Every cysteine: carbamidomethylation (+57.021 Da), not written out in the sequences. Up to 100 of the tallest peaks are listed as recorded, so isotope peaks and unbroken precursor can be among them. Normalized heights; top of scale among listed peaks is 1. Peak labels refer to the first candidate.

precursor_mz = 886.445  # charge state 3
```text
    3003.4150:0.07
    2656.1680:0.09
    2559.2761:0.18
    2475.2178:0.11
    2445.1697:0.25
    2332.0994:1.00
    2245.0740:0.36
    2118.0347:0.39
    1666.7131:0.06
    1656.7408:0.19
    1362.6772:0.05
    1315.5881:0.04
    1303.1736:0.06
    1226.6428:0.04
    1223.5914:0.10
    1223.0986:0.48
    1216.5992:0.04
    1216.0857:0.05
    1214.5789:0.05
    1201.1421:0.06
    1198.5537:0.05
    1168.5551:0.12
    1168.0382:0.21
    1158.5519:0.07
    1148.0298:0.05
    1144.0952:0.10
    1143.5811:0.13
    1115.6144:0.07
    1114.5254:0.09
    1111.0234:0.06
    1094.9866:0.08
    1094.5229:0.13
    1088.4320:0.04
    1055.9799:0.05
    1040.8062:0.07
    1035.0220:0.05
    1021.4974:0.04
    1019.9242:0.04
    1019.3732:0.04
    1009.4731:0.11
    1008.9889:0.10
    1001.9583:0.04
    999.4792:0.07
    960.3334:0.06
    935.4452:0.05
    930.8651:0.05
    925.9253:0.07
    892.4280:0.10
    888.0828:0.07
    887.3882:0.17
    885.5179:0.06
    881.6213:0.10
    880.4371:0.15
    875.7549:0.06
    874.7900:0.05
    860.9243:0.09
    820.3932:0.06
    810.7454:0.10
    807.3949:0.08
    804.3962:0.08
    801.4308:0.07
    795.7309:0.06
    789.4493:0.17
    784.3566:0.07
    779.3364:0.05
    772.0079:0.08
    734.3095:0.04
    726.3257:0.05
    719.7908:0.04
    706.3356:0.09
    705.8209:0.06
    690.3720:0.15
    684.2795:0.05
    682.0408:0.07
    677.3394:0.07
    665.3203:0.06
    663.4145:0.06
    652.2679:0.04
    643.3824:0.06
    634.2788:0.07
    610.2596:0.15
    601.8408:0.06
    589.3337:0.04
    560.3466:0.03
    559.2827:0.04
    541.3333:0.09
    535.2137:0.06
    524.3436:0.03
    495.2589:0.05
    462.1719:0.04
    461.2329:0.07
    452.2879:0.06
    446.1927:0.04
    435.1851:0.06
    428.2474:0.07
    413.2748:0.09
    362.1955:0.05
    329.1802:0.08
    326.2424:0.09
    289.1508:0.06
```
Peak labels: 1656.7408: y14, 1094.5229: y19 2+, 2245.0740: y20 +G, 2332.0994: y21 +S, 2445.1697: y22 +L, 1223.0986: y22 2+, 326.2424: b3 +VLL, 413.2748: b4 +S, 541.3333: b6 +GA, 789.4493: b8 +TF, 925.9253: y16-H2O 2+, 999.4792: y17-H2O 2+, 1114.5254: y20-NH3 2+, 1214.5789: y22-NH3 2+, 452.2879: b5-H2O, 880.4371: prec-H2O 3+, 329.1802: internal LSGA, 1223.5914: y22 2+ 13C
What it could be:
* VLLSGATFLVTFGDSEKPETMVCR, probability 0.90
Chemical formula: C117H189N29O37S2 | Theoretical neutral mass: 2656.3241 Da | Cleavages seen: 7 of 23 | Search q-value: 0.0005 | Source protein: Zinc finger FYVE domain-containing protein 21 (Zfyve21, Q8VCM3) | Protein positions: 116-139 | Organism: Mus musculus | Measured neutral mass: 2656.313 Da

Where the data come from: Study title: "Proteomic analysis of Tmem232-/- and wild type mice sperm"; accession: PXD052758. The sample is from Mus musculus. The protein sample was treated with trypsin for digestion. Mass spectrometer: timsTOF Pro. Multiply charged fragments may be listed at their singly charged m/z, since the data were charge-deconvoluted.